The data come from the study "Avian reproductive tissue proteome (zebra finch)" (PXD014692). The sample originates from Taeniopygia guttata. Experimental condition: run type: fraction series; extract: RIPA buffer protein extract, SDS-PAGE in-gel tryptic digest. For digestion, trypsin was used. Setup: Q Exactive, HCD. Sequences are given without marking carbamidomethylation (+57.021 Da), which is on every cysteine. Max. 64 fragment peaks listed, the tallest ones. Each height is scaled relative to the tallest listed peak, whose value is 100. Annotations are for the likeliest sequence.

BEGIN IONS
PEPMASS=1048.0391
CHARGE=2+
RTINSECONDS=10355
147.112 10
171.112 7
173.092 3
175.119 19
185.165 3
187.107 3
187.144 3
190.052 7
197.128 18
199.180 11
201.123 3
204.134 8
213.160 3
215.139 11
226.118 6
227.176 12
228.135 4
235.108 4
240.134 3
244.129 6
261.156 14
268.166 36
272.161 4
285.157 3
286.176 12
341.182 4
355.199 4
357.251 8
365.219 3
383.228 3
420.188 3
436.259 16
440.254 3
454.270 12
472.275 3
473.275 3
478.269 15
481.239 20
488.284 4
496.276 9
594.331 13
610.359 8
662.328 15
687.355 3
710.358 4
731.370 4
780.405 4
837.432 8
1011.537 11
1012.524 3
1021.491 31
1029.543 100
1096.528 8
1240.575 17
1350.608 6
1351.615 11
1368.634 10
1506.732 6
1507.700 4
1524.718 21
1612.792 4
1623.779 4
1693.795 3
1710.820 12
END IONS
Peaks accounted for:
ion	m/z
y1 +K	147.11
y2 +N	261.16
y4 +GY	481.24
y5 +L	594.33
y6 +W	780.41
y7 +G	837.43
y9 +GW[+15.9949]	1096.53
y11 +GS	1240.58
y12 +Q	1368.63
y14 +GV	1524.72
y15 +V	1623.78
y16 +S	1710.82
b2 +LT	215.14
b3 +A	286.18
b5 +VS	472.28
y2-17	244.13
y12-18	1350.61
y12-17	1351.62
y14-18	1506.73
y14-17	1507.70
y16-17	1693.80
b2-18	197.13
b3-18	268.17
b5-18	454.27
b7-18	610.36
a2	187.14
AV internal	171.11
TA internal	173.09
VS internal	187.11
VQ internal	228.14
TAV internal	272.16
GVQ internal	285.16
Proposed peptide: LTAVSVGVQGSGW[+15.9949]GWLGYNK 75%; else something unlisted 25%
Precursor neutral mass: 2094.064 Da